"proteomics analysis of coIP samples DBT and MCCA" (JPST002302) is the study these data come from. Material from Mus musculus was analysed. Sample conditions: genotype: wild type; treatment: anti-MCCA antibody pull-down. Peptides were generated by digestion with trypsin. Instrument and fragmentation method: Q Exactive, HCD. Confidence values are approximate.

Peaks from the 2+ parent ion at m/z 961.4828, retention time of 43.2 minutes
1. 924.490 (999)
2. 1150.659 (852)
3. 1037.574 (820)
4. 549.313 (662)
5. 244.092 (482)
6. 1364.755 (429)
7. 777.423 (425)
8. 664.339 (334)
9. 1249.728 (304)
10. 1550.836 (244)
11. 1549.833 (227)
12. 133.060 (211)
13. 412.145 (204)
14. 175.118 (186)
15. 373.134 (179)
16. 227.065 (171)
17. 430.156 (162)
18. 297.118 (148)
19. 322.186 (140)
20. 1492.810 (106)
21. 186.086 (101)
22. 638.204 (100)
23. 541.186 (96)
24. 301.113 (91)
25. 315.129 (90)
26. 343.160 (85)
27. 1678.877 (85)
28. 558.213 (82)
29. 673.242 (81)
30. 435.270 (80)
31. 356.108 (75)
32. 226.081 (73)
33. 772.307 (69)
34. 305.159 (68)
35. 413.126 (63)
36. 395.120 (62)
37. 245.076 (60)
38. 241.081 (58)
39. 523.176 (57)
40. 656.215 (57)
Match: DQEGQDVLLFIDNIFR
Match probability: 99%
PTMs: none
Theoretical neutral mass: 1920.9581 Da
Matched intensity: 94%
Bonds covered: 14 of 15
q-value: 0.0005
Neutral mass: 1920.951 Da
Interpreted peaks:
1. 924.490 (999) (y7+)
2. 1150.659 (852) (y9+)
3. 1037.574 (820) (y8+)
4. 549.313 (662) (y4+)
5. 244.092 (482) (b2+)
6. 1364.755 (429) (y11+)
7. 777.423 (425) (y6+)
8. 664.339 (334) (y5+)
9. 1249.728 (304) (y10+)
10. 1550.836 (244) (y13+ 13C)
11. 1549.833 (227) (y13+)
12. 133.060 (211) (n/a)
13. 412.145 (204) (b4-H2O+)
14. 175.118 (186) (y1+)
15. 373.134 (179) (b3+)
16. 227.065 (171) (b2-NH3+)
17. 430.156 (162) (b4+)
18. 297.118 (148) (internal QEG-H2O)
19. 322.186 (140) (y2+)
20. 1492.810 (106) (y12+)
21. 186.086 (101) (internal GQ)
22. 638.204 (100) (n/a)
23. 541.186 (96) (b5-NH3+)
24. 301.113 (91) (internal GQD)
25. 315.129 (90) (internal QEG)
26. 343.160 (85) (internal QDV)
27. 1678.877 (85) (y14+)
28. 558.213 (82) (b5+)
29. 673.242 (81) (b6+)
30. 435.270 (80) (y3+)
31. 356.108 (75) (b3-NH3+)
32. 226.081 (73) (b2-H2O+)
33. 772.307 (69) (b7+)
34. 305.159 (68) (y2-NH3+)
35. 413.126 (63) (b4-NH3+)
36. 395.120 (62) (n/a)
37. 245.076 (60) (n/a)
38. 241.081 (58) (n/a)
39. 523.176 (57) (n/a)
40. 656.215 (57) (b6-NH3+)